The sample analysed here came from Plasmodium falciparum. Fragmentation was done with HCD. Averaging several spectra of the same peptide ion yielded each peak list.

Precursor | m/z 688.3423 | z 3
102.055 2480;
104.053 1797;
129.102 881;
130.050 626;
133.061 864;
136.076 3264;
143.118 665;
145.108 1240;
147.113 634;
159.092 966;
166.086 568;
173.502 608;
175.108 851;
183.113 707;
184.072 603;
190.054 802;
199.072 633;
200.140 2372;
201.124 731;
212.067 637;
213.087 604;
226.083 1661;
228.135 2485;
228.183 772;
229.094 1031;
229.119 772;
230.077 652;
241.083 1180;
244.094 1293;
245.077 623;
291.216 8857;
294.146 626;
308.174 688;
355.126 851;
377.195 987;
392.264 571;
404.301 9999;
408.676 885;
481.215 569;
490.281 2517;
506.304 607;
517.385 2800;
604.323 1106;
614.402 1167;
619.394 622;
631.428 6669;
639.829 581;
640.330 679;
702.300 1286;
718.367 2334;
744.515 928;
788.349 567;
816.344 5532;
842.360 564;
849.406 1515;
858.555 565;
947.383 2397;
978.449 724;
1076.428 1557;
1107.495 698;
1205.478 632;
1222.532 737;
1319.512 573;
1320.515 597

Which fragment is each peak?
102.055 E immonium; 104.053 M immonium; 136.076 Y immonium; 145.108 whole tag; 200.140 internal LN-CO; 226.083 internal EN-H2O; 228.135 internal LN; 229.094 internal NN; 244.094 internal EN; 291.216 y1; 308.174 b1; 377.195 b2-H3PO4; 404.301 y2; 490.281 b3-H3PO4; 517.385 y3; 604.323 b4-H3PO4; 614.402 y4-NH3; 631.428 y4; 702.300 b4; 718.367 b5-H3PO4; 744.515 y5; 788.349 a5; 816.344 b5; 849.406 b6-H3PO4; 858.555 y6; 947.383 b6; 978.449 b7-H3PO4; 1076.428 b7; 1107.495 b8-H3PO4; 1205.478 b8; 1319.512 b9; 1320.515 b9 13C

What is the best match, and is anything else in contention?
  [iTRAQ4plex]-YS[Phospho]LNNMEENINILK[iTRAQ4plex] - 99%

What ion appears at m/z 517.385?
mz=517.385; ion=y3; description=the last 3 residues (ILK), charge 1+

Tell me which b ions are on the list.
b1, b4, b5, b6, b7, b8 and b9.